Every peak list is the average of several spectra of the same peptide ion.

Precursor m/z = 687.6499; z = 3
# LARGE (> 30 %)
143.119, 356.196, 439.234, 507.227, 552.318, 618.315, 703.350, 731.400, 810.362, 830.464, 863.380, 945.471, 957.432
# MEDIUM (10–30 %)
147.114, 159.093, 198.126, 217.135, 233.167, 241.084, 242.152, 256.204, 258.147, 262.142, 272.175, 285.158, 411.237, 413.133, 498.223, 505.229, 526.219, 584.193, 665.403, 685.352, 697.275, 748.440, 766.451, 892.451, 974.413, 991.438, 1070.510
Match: NDGC[Carbamidomethyl]HLLFIQC[Carbamidomethyl]PVC[Carbamidomethyl]AEK
Match probability: 0.99
PTMs: carbamidomethylation on C4, carbamidomethylation on C11 and carbamidomethylation on C14
Chemical formula: C87H137N25O27S3
Monoisotopic mass: 2059.9278 Da
Intensity explained: 36%
From protein: tRNA uridine(34) hydroxylase (trhO, P24188)
Residues: 282-298
Protein's organism: Escherichia coli
Residues whose order the peaks leave open: N1-H5, P12-V13, C14-E16
Identified fragments: 147.114 (y1); 507.227 (y4); 703.350 (y6); 863.380 (y7); 991.438 (y8); 584.193 (b5); 697.275 (b6); 810.362 (b7); 957.432 (b8); 1070.510 (b9); 258.147 (y2-H2O); 974.413 (y8-NH3)

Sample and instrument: The sample derives from Escherichia coli. Fragment ions were generated by HCD.